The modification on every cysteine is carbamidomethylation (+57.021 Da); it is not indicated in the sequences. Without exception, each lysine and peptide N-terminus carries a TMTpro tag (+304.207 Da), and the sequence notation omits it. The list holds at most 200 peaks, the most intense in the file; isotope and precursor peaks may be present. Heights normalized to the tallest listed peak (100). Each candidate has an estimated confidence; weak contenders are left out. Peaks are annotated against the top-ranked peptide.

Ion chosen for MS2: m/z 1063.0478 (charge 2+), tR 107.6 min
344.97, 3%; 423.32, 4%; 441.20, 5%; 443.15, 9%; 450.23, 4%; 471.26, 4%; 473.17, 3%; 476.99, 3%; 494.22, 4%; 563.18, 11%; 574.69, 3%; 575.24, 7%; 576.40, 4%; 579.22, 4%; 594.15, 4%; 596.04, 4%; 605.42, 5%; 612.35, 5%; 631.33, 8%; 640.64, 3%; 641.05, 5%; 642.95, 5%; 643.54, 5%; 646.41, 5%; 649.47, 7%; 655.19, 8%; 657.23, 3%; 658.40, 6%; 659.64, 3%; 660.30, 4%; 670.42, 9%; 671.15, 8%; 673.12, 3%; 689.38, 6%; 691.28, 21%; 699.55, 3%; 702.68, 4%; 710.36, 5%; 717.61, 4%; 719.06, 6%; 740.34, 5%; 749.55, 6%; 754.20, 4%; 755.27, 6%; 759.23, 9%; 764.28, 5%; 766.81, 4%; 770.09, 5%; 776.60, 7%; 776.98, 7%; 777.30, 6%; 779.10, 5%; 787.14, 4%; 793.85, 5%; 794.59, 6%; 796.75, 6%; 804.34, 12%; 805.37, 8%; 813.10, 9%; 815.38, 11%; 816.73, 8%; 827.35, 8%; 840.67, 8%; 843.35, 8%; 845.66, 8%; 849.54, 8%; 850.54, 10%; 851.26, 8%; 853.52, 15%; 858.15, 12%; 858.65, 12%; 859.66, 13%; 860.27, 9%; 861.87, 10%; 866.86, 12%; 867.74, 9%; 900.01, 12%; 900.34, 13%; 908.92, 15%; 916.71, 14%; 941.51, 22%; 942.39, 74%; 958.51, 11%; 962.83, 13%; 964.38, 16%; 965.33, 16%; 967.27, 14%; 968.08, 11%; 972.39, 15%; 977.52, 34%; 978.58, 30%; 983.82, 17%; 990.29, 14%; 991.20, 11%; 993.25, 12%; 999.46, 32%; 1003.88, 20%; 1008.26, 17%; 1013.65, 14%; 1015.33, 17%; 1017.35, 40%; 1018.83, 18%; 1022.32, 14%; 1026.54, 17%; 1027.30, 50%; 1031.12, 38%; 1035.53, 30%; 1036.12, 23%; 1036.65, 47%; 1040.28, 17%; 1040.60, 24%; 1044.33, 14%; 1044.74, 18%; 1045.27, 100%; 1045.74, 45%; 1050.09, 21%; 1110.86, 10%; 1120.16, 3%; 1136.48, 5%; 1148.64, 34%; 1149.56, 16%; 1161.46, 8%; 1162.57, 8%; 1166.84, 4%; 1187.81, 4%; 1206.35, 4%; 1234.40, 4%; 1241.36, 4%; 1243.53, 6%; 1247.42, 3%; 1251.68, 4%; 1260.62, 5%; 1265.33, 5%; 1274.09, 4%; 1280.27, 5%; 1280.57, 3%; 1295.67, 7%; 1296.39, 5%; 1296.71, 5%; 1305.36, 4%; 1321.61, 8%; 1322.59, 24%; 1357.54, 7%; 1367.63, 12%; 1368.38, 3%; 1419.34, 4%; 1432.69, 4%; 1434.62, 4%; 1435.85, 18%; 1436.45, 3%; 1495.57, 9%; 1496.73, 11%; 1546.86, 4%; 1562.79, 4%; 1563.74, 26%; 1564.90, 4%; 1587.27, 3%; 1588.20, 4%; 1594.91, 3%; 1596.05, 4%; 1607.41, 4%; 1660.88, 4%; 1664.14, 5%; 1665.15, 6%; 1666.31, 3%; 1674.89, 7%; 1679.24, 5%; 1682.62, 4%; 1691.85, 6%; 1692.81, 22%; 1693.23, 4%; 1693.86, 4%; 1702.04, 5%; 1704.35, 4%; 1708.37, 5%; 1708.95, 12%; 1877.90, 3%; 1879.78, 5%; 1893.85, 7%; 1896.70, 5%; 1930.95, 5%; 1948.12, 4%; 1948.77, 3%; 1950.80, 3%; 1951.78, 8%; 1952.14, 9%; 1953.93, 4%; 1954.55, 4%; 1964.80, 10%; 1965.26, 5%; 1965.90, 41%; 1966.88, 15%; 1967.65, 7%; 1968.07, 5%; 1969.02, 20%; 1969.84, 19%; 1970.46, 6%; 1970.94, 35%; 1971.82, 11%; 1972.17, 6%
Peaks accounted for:
b6-H2O	1017.35
b7	1148.64
y9	977.52
b6	1035.53
b3	691.28
b5	964.38
b7 13C	1149.56
b4	804.34
b2	563.18
y7	759.23
b10	1495.57
b4 13C	805.37
y12	1321.61
b8	1295.67
y15	1691.85
y6-H2O	612.35
y14	1562.79
b11	1594.91
Proposed peptide: EEQLCAIFAEVLGADR
Posterior probability: 0.90
Modifications: only the fixed ones; Formula: C86[13C]7H150N22[15N]2O30S; Mass error: -1.7 ppm; Intensity explained: 13%; Cleavages seen: 11 of 15; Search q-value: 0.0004; Protein match: Siderophore biosynthesis non-ribosomal peptide synthetase modules (KY5_3423, A0A291Q9R1); Residues: 2073-2088; Organism: Streptomyces formicae

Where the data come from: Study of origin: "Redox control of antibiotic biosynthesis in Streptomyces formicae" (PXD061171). Organism: Streptomyces formicae. Recorded for this sample: material: whole-cell biomass; medium: SFM agar; time: 5 days growth. Peptides were generated by digestion with trypsin. Instrument: Orbitrap Eclipse (fragmentation by CID). Fragment masses are of low resolution, good to about 0.5 m/z.